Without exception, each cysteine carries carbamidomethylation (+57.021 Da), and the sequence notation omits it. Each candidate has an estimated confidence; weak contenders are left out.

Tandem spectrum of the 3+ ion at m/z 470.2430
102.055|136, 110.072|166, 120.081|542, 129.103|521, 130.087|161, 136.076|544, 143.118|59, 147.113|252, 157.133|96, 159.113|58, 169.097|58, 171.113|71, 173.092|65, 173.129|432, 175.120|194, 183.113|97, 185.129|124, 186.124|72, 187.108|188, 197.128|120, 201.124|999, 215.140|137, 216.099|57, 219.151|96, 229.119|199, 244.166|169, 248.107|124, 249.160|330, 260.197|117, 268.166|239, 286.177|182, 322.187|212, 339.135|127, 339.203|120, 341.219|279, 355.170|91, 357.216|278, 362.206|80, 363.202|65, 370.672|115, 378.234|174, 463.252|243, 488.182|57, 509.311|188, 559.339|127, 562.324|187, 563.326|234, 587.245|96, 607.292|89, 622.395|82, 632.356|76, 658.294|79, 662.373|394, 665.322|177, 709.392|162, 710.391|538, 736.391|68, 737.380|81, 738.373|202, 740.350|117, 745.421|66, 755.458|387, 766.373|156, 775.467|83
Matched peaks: y1 = 147.113; y4 = 509.311; y5 = 622.395; b4 = 488.182; b5 = 587.245; b6 = 658.294; y1-H2O = 129.103; y1-NH3 = 130.087; a2 = 171.113; imm E = 102.055; imm F = 120.081
Ranking:
- TPCEVAEISFKK | 0.90
PTMs: only the fixed ones
Monoisotopic mass: 1407.7068 Da
Bonds covered: 6 of 11
Species: Vibrio cholerae
Stretches of unproven order: T1-E4, S9-K11

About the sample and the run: Material from Vibrio cholerae O1 biovar El Tor str. N16961 was analysed. Experimental condition: strain: N16961; material: membrane fraction; fraction: gel band 10. Proteins were subjected to digestion with trypsin. The instrument used was Orbitrap Fusion Lumos.